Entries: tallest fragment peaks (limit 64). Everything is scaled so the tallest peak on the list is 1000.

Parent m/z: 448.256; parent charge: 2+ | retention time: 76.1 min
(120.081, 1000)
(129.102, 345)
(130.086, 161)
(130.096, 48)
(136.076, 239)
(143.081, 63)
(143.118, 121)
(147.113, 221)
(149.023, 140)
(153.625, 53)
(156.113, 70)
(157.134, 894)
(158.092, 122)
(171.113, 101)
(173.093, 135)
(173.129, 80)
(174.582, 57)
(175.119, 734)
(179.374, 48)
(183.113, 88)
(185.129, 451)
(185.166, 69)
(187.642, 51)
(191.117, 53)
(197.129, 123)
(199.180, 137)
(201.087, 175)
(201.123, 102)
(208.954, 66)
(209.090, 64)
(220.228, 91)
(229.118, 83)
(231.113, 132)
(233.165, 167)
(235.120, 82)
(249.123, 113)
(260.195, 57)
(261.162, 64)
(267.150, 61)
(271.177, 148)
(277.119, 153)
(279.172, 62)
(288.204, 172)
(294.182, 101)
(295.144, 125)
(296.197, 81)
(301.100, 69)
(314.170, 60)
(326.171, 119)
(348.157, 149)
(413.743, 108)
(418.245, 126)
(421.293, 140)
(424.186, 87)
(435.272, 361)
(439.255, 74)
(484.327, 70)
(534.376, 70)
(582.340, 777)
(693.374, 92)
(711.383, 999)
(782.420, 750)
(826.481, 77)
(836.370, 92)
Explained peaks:
m/z 120.081: imm. F
m/z 711.383: y5
m/z 157.134: a2
m/z 582.340: y4
m/z 782.420: y6
m/z 175.119: y1
m/z 185.129: b2
m/z 435.272: y3
m/z 201.087: int AE
m/z 288.204: y2
m/z 233.165: int FI-28
m/z 277.119: int EF
m/z 348.157: int AEF
m/z 271.177: y2-17
m/z 173.093: int AE-28
m/z 418.245: y3-17
m/z 295.144: int FF
m/z 158.092: y1-17
m/z 249.123: int EF-28
m/z 693.374: y5-18
m/z 424.186: int EFF
m/z 439.255: p-18^2+
m/z 261.162: int FI
m/z 267.150: int FF-28
m/z 314.170: b3
Call: LAEFFIR
Estimated confidence: firm
Chemical formula: C44H66N10O10 | Calculated monoisotopic mass: 894.4963 Da | Bond coverage: 6 of 6 | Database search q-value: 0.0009 | Order not fixed by the main ion series: none

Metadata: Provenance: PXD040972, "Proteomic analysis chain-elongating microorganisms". The sample: organism: Clostridium kluyveri-dominated enrichment culture; material: cell pellet; medium: mineral medium. Digestion: trypsin. Fragmentation by HCD; spectra measured on Q Exactive.